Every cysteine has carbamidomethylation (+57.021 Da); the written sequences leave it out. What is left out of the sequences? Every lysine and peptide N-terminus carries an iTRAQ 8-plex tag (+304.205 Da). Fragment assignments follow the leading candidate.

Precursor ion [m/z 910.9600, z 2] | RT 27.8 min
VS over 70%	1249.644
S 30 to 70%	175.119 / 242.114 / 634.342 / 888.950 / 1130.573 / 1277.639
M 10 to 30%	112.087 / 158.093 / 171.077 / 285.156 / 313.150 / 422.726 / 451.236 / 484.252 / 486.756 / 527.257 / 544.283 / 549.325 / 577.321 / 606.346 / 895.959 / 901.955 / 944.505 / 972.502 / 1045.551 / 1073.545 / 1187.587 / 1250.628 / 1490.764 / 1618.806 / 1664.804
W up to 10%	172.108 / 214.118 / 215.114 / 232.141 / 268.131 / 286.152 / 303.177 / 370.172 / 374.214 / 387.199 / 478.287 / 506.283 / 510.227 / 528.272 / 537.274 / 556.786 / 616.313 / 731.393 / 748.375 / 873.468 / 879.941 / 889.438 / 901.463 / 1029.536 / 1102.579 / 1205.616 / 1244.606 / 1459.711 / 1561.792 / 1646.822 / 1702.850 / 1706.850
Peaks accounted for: no assignments
Match: unknown
Neutral mass: 1819.905 Da

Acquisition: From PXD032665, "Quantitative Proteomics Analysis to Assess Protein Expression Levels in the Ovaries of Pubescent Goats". The material is from Capra hircus. Conditions of this sample: strain: Anhui white goat; material: ovary; itraq mix: prepubertal and pubertal ovaries. Digestion of the proteins employed trypsin. The mass spectrometer was Q Exactive HF.